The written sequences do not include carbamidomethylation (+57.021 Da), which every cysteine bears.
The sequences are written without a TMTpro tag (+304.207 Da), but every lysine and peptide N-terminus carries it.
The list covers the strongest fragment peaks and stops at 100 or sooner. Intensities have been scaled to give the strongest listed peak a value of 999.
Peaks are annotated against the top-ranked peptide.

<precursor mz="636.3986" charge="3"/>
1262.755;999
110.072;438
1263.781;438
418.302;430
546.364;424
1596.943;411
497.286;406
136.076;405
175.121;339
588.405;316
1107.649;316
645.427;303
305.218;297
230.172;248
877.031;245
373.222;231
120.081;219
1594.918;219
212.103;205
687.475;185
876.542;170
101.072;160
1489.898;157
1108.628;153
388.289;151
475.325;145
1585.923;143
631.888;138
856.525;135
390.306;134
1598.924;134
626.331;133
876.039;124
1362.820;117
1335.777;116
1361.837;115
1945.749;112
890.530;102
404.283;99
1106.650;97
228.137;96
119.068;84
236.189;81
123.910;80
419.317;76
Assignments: 175.121 = y_1; 373.222 = y_3; 1262.755 = y_8; 631.888 = y_8^2; 1361.837 = y_9; 1489.898 = y_10; 418.302 = b_1; 546.364 = b_2; 645.427 = b_3; 856.525 = b_5; 390.306 = a_1; 101.072 = Q immonium; 120.081 = F immonium; 305.218 = intact tag
Hits:
* LQVPNVFKPTR - 99%
PTMs: only the fixed ones
Elemental formula: C76[13C]14H149N19[15N]4O21
Explained intensity: 40%
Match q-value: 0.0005
Protein's organism: Mus musculus
Neutral mass: 1906.174 Da
Another precursor seems to contribute: VALVYGQMNEPPGAR, charge 3, m/z 636.01; its peaks: 475.325 = b_2; 497.286 = y_5; 588.405 = b_3; 626.331 = y_6; 687.475 = b_4

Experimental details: organism=Mus musculus. Experimental condition: material: medial prefrontal cortex. Digestion of the proteins employed trypsin. The experiment used Orbitrap Fusion Lumos as its mass spectrometer.